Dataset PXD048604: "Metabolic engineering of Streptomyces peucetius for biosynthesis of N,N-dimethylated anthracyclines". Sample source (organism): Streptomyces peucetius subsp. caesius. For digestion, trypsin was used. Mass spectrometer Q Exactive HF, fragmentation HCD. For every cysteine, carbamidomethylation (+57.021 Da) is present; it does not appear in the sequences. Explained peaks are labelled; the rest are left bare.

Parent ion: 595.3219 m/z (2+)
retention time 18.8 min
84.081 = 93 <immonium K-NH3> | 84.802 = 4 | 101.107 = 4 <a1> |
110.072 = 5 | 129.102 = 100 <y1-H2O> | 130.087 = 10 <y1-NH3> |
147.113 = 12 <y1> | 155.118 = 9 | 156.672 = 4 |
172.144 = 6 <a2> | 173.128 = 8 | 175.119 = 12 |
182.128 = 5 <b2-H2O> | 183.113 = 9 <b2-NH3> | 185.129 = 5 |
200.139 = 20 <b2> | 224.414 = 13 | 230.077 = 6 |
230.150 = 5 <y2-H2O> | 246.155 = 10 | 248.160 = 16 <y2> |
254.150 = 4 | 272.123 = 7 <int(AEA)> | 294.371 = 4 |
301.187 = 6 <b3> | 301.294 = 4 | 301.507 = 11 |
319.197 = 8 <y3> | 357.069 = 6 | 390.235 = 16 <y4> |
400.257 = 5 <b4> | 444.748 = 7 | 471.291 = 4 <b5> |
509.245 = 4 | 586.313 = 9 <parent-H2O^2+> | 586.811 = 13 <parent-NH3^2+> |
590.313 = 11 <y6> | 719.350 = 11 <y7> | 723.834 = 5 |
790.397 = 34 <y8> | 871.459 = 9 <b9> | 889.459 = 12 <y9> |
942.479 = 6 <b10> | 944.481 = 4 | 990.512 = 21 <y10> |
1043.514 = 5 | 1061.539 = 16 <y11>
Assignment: KATVAEAEAATK 90%
Formula: C50H88N14O19; Monoisotopic mass: 1188.6350 Da; Matched intensity: 78%; Bonds covered: 10 of 11; Source protein: Large ribosomal subunit protein bL17 (rplQ, A0ABY6IA28); Location: 123-134